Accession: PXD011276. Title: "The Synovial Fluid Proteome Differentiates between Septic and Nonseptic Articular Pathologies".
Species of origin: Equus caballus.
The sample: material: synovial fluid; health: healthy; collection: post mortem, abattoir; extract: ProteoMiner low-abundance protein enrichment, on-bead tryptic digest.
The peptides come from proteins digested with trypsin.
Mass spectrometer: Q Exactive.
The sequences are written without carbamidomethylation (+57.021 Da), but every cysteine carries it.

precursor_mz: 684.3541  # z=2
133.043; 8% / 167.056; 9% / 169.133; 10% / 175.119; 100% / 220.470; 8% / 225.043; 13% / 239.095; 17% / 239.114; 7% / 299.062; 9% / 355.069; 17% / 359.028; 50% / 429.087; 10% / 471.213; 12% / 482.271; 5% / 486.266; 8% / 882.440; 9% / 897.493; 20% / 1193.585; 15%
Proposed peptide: CPGRPWKPVDR
Estimated probability: 90%
Modified residues: only the fixed ones | Chemical formula: C60H94N20O15S | Mass error: +0.6 ppm | Explained intensity: 53% | Cleavages seen: 3 of 10 | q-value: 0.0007 | Taxon: Equus caballus
What each peak is: a1 (133.04); y1 (175.12); b4 (471.21); y4 (486.27); b7 (882.44); y7 (897.49); b10 (1193.59)